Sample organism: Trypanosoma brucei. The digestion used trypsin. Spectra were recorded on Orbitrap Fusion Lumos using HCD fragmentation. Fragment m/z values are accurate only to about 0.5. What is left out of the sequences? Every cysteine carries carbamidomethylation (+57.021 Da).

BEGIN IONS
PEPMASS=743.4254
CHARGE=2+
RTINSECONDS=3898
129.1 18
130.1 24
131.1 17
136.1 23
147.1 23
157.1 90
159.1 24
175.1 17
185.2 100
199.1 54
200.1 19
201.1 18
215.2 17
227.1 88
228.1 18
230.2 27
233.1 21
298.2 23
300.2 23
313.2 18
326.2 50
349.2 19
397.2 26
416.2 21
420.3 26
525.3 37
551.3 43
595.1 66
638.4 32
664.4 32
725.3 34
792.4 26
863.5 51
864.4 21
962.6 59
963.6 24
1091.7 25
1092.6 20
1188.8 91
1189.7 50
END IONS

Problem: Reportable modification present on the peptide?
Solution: None.

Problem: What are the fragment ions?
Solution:
129.1 y(1)-18
130.1 y(1)-17
147.1 y(1)
157.1 a(2)
185.2 b(2)
230.2 y(2)-18
298.2 b(3)
349.2 y(3)
420.3 y(4)
551.3 y(5)
595.1 y(11)^2
664.4 y(6)
792.4 y(7)
863.5 y(8)
864.4 y(8) 13C
962.6 y(9)
963.6 y(9) 13C
1091.7 y(10)
1092.6 y(10) 13C
1188.8 y(11)
1189.7 y(11) 13C

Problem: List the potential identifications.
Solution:
- AIIPEVAQIMATTK	near certain, 99%

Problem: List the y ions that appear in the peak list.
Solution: y1, y3, y4, y5, y6, y7, y8, y9, y10 and y11.

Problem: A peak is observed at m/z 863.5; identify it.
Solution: m/z 863.5: y(8), the last 8 residues (AQIMATTK), charge 1+.

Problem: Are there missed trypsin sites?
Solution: None present.

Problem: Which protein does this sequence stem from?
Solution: Glycerol-3-phosphate dehydrogenase (Tb11.02.5280, Q384S7), residues 566 to 579.